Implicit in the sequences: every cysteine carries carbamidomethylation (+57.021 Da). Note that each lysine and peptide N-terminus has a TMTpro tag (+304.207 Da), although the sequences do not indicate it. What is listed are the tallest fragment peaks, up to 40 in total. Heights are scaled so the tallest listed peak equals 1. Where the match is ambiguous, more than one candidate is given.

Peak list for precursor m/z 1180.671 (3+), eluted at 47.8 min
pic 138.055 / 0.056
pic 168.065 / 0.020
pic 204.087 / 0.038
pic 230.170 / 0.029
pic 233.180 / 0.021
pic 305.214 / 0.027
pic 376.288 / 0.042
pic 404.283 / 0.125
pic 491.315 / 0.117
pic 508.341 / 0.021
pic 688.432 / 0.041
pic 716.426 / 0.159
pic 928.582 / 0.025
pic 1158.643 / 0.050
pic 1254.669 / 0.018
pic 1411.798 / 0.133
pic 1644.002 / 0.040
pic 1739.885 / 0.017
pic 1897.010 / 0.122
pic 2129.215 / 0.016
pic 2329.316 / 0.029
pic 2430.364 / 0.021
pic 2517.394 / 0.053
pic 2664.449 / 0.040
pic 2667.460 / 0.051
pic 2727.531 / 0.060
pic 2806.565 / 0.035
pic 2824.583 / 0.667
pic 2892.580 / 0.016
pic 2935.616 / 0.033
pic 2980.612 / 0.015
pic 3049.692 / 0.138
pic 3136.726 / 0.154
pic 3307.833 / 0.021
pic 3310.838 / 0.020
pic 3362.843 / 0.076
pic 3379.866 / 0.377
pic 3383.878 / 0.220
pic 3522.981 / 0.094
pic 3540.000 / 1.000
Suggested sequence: VSPQPPLSTKPSTAEPRPPAGEAQGK (90%)
PTMs: only the fixed ones
Formula: C138[13C]21H262N36[15N]6O47
Explained intensity: 73%
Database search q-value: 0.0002
Organism: Rattus norvegicus
Order not shown by the fragments: P3-Q4, P6-L7, P11-E15, P16-R17, P18-Q24, G25-K26
Matched peaks: 508.341 (y_2 +GK) | 1158.643 (y_9) | 1411.798 (y_11 +PR) | 1897.010 (y_16) | 2329.316 (y_17 +K) | 2430.364 (y_18 +T) | 2517.394 (y_19 +S) | 2727.531 (y_21 +PL) | 2824.583 (y_22 +P) | 3049.692 (y_24 +PQ) | 3136.726 (y_25 +S) | 404.283 (b_1 +V) | 491.315 (b_2 +S) | 716.426 (b_4 +PQ) | 1644.002 (b_10) | 2129.215 (b_15) | 2806.565 (y_22-18) | 2935.616 (y_23-17) | 376.288 (a_1) | 688.432 (a_4) | 3540.000 (parent) | 928.582 (int. PPLSTK) | 305.214 (whole tag)

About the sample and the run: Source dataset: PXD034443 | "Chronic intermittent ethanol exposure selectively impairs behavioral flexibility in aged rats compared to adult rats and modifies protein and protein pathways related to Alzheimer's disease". Organism: Rattus norvegicus. Recorded for this sample: material: hippocampus; time: aged (70 weeks old at start); tmt mix: ethanol gavage and water gavage rats; fraction: 9. Digestion was done with trypsin. Measurements were performed with Q Exactive HF as the instrument.